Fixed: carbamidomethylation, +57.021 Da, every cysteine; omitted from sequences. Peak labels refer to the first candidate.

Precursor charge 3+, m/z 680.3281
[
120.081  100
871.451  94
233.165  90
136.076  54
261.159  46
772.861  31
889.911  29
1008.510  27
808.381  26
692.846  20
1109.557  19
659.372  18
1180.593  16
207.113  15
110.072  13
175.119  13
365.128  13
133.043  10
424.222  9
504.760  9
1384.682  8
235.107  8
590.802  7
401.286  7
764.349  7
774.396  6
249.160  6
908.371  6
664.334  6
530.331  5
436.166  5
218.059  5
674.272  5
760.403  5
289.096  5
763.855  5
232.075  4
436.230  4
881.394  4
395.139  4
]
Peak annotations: {"y1": 175.119, "y3": 401.286, "y4": 530.331, "y5": 659.372, "y6": 774.396, "y7": 871.451, "y7^2+": 436.230, "y8": 1008.510, "y8^2+": 504.760, "y9": 1109.557, "y10": 1180.593, "y10^2+": 590.802, "y11^2+": 664.334, "y12": 1384.682, "y12^2+": 692.846, "y13^2+": 772.861, "y14^2+": 808.381, "y15^2+": 889.911, "b2": 261.159, "b3": 424.222, "y13-H2O^2+": 763.855, "y13-NH3^2+": 764.349, "y15-NH3^2+": 881.394, "a2": 233.165, "int YA-CO": 207.113, "int CG": 218.059, "int AC": 232.075, "int YA": 235.107, "int ACG": 289.096, "int CGF": 365.128, "int YAC": 395.139, "int ACGF": 436.166, "H immonium": 110.072, "F immonium": 120.081, "C(cam) immonium": 133.043, "Y immonium": 136.076}
Likeliest peptide: FLYACGFATHPDEELLR
Chance of being right: 0.99
Mods: only the fixed ones
Precursor mass error: +0.3 ppm
Observed mass: 2037.962 Da

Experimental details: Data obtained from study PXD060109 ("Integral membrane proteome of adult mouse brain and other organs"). Material from Mus musculus was analysed. The sample: genotype: wild type; material: intestine; extract: integral membrane fraction (carbonate-extracted); time: adult. Cleaved with trypsin.